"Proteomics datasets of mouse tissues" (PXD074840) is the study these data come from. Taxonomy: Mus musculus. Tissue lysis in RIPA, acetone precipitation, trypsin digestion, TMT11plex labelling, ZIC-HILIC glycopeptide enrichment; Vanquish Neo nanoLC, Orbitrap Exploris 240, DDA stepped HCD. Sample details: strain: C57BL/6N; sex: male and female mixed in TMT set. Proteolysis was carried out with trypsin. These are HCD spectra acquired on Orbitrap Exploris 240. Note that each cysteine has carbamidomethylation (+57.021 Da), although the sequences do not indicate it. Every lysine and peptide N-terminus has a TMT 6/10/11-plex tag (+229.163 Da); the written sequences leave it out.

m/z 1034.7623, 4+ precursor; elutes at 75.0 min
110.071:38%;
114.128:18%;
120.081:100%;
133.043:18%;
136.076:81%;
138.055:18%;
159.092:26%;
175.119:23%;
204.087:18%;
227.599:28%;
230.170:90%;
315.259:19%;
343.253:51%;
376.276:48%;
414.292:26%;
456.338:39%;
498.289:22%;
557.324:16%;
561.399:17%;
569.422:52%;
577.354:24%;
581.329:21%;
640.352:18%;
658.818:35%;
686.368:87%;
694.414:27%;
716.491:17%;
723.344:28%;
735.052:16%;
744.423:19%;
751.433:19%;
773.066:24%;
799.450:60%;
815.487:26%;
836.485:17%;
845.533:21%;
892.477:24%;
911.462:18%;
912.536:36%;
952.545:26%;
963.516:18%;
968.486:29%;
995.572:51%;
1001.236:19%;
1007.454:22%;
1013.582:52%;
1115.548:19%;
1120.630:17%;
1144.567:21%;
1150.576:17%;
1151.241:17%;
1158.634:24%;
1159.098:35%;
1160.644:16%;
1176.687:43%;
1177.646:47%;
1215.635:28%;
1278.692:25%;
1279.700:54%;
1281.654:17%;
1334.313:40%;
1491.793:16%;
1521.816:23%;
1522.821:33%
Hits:
* GFFLGCGFNSAGMMLGGGCGQELAHWIVHGRPEK: high, 90%
Mods: only the fixed ones; Formula: C178[13C]8H281N49[15N]2O48S4; Precursor error: -0.1 ppm; Share of listed intensity explained: 33%; Cleavages seen: 14 of 33; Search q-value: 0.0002; Source protein: Sarcosine dehydrogenase, mitochondrial (Sardh, Q99LB7); Position in protein: 403-436; Observed mass: 4135.020 Da; Order not fixed by the main ion series: G1-F3, N9-M14, G18-E22, L23-A24, H25-V28, G30-E33
Identified fragments: 376.28 (y1), 815.49 (y5), 952.55 (y6), 744.42 (y10(2+)), 836.49 (y12(2+)), 735.05 (y17(3+)), 1159.10 (y19(2+)), 773.07 (y19(3+)), 1215.64 (y20(2+)), 581.33 (b3), 694.41 (b4), 751.43 (b5), 911.46 (b6), 968.49 (b7), 1115.55 (b8), 1150.58 (y19-NH3(2+)), 110.07 (immonium H), 120.08 (immonium F), 133.04 (immonium C(cam)), 159.09 (immonium W), 230.17 (cleaved tag)